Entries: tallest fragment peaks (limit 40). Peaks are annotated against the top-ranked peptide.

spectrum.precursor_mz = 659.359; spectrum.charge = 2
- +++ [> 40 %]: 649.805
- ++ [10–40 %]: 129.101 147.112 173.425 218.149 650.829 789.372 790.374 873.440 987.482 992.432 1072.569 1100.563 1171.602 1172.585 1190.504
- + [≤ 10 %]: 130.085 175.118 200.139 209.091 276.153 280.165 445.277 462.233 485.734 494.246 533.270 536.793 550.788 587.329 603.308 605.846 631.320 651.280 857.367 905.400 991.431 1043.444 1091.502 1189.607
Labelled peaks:
| m/z | ion |
|---|---|
| 129.101 | y1-H2O |
| 130.085 | y1-NH3 |
| 147.112 | y1 |
| 200.139 | y2-H2O |
| 218.149 | y2 |
| 445.277 | y4 |
| 485.734 | b9-NH3++ |
| 494.246 | b9++ |
| 550.788 | b10++ |
| 587.329 | y10++ |
| 631.320 | b6 |
| 873.440 | b8 |
| 987.482 | b9 |
| 1072.569 | a10 |
| 1100.563 | b10 |
| 1171.602 | b11 |
Sequences that fit:
* GSTQTRLENIAK: 99%
Monoisotopic mass: 1316.7048 Da | Matched intensity: 45% | Backbone bonds with an ion: 6 of 11 | Observed mass: 1316.703 Da | Order not shown by the fragments: G1-S2, T3-R6, L7-E8

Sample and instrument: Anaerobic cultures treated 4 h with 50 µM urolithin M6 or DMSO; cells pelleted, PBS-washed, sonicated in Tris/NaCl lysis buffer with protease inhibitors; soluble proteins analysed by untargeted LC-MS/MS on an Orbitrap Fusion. Experimental condition: material: cell lysate; treatment: vehicle (DMSO); time: 4 h. Enzyme used for proteolysis: trypsin. MS used: Orbitrap Fusion.